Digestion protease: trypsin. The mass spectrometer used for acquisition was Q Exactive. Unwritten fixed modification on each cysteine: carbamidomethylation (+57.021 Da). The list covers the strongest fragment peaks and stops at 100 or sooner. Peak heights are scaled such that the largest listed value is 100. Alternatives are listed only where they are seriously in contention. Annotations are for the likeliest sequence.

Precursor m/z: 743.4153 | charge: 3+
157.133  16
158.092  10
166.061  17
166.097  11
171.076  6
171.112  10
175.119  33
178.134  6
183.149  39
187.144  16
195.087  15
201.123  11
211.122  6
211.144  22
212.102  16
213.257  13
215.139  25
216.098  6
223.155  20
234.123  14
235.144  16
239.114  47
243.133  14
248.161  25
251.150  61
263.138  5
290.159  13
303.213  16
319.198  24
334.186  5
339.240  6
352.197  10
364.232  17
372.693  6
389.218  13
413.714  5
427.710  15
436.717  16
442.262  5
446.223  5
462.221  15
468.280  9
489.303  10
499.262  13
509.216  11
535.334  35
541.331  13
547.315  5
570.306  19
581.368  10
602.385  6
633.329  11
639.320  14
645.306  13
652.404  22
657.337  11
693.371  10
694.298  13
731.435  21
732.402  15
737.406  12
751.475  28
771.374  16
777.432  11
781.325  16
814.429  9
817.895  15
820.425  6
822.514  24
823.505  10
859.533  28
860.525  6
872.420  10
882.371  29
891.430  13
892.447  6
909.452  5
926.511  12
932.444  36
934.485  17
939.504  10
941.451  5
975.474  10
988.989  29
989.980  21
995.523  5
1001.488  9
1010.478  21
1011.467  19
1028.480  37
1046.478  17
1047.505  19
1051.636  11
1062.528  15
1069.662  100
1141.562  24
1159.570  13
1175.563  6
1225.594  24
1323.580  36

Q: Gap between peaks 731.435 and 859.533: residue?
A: The spacing comes out at 128.098. That corresponds to lysine (K), residue mass 128.095.

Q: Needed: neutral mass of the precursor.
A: The expression (m/z − 1.00728) × 3 evaluates to 2227.224 Da.

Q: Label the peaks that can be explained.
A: y2 +TK at 248.161, y3 +A at 319.198, y5 +AV at 489.303, y6 +I at 602.385, y7 +E at 731.435, y8 +K at 859.533, y10 +PI at 1069.662, y10^2 at 535.334, b2 +HT at 239.114, b3 +I at 352.197, b4 +F at 499.262, b5 +A at 570.306, b6 +S at 657.337, b7 +N at 771.374, b8 +T at 872.420, b8^2 at 436.717, b10 +SS at 1046.478, b11 +I at 1159.570, y4-NH3^2 at 201.123, y10-H2O at 1051.636, b3-H2O at 334.186, b6-H2O at 639.320, b8-H2O^2 at 427.710, b9-H2O at 941.451, b10-H2O at 1028.480, b11-H2O at 1141.562, a2 at 211.122, precursor-H2O^3 at 737.406, internal-PIK at 339.240, internal-PIKE at 468.280, internal-PIKEI at 581.368, internal-PIKEIA at 652.404

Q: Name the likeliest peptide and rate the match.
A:
1) HTIFASNTSSIPIKEIAVATK: almost certain

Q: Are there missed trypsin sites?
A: Count: 1. Location: after K14.

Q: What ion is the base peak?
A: The signal at m/z 1069.662 is annotated y10: the last 10 residues (PIKEIAVATK), charge 1+.